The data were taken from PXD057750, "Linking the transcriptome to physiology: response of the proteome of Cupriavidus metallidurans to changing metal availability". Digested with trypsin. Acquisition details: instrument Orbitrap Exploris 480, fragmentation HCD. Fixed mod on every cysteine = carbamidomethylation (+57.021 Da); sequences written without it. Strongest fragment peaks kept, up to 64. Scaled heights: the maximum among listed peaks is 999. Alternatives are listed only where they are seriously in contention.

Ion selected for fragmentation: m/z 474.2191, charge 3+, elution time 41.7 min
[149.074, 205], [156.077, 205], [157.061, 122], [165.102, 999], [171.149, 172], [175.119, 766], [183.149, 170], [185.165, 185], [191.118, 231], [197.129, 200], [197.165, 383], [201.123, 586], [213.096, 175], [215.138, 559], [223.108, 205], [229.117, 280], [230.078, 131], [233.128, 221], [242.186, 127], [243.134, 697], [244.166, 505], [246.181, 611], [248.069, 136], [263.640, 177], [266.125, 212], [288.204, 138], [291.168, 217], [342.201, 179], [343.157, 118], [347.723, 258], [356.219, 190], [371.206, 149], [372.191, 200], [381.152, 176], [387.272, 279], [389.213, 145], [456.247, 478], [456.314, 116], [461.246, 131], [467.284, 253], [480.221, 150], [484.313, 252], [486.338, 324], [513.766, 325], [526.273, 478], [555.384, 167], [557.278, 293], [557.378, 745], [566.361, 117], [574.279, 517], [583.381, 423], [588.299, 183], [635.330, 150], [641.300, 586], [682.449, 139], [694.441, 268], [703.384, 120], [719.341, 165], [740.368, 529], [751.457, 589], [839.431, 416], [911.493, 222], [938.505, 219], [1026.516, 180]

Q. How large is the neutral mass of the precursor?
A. First m/z − 1.00728, then × 3: 1419.635 Da.

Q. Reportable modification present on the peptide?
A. Yes. To report: deamidation on N4.

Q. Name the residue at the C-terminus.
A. That is arginine (R).

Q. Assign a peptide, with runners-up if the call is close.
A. FCSN[+0.9840]CGHAVVLR
Match probability: 99%

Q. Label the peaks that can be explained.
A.
mz,ion
175.119,y1
266.125,internal-GHA
288.204,y2
347.723,y6++
387.272,y3
456.247,y8++
486.338,y4
513.766,y9++
557.278,y10++
557.378,y5
694.441,y6
751.457,y7
911.493,y8
1026.516,y9

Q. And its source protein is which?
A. NUDIX hydrolase (Rmet_1217, Q1LP23), residues 3 to 14.

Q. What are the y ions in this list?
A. y1, y2, y3, y4, y5, y6, y7, y8, y9 and y10.

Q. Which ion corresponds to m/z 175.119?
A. The peak at m/z 175.119 comes from y1, that is, the last residue (R), charge 1+.